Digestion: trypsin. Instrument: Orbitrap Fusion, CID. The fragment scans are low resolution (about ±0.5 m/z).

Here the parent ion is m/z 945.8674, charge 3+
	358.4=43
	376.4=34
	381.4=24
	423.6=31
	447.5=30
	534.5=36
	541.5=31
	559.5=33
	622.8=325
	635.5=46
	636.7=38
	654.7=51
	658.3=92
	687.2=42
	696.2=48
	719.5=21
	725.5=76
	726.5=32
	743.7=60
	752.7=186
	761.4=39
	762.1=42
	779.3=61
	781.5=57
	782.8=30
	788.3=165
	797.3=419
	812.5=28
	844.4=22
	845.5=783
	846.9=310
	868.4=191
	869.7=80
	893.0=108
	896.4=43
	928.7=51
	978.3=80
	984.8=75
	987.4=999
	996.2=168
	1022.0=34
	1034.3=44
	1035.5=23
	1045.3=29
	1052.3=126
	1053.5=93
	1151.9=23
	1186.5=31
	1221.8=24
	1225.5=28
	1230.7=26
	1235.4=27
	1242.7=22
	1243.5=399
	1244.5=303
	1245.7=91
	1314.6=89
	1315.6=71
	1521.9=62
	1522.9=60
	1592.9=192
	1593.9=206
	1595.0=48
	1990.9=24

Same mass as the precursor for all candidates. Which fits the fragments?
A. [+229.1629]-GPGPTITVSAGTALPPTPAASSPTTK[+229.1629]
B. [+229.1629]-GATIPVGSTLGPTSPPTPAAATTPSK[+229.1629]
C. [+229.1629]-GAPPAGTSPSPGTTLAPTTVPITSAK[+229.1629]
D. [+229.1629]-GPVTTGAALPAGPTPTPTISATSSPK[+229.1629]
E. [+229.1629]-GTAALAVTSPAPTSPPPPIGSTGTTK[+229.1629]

[+229.1629]-GAPPAGTSPSPGTTLAPTTVPITSAK[+229.1629], option C. Looking at matched b and y ions, we get 4 for A, 6 for B, 21 for C, 1 for D and 3 for E.

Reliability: 0.99
Explained peaks:
  635.5 y4
  1243.5 y10
  622.8 y10 2+
  1314.6 y11 +A
  658.3 y11 2+
  893.0 y16 2+
  984.8 y18 2+ +PS
  781.5 b7
  868.4 b8 +S
  1052.3 b10 +PS
  1521.9 b15
  761.4 b15 2+
  1592.9 b16 +A
  797.3 b16 2+
  1990.9 b20
  996.2 b20 2+
  1151.9 b23 2+ +PIT
  987.4 b20-H2O 2+
  1221.8 b25-H2O 2+
  788.3 b16-H2O 2+ or b16-NH3 2+
  845.5 y6 or b17 2+
  1244.5 y10 isotope
  1315.6 y11 isotope
  1522.9 b15 isotope
  1593.9 b16 isotope